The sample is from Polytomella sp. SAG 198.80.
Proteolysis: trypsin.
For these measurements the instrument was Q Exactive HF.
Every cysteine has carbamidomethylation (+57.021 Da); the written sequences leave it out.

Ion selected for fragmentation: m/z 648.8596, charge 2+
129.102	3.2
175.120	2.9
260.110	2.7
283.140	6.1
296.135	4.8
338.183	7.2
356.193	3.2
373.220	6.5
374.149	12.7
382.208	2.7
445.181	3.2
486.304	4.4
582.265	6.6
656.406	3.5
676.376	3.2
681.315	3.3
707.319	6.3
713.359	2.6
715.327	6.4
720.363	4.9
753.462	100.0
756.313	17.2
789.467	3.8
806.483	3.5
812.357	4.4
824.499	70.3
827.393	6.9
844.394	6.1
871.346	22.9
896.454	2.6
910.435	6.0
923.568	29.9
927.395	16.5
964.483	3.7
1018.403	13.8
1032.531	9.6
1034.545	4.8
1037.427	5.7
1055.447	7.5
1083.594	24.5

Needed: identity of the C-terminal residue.
Arginine, written R.

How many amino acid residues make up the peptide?
Residues: 12.

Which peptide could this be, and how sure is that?
#1 VNCVAPGIIPTR (confidence 99%)

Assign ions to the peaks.
175.120 -> y1 | 356.193 -> y3-NH3 | 373.220 -> y3 | 374.149 -> b3 | 486.304 -> y4 | 656.406 -> y6 | 753.462 -> y7 | 806.483 -> y8-H2O | 824.499 -> y8 | 923.568 -> y9 | 1083.594 -> y10

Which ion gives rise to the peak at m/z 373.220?
The peak at m/z 373.220 is the ion y3, which here means the last 3 residues (PTR), charge 1+.

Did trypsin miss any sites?
It has none.

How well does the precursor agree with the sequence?
The expected m/z is 648.8583, making the error +2.0 ppm.

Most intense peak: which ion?
The peak at m/z 753.462 comes from y7, that is, the last 7 residues (PGIIPTR), charge 1+.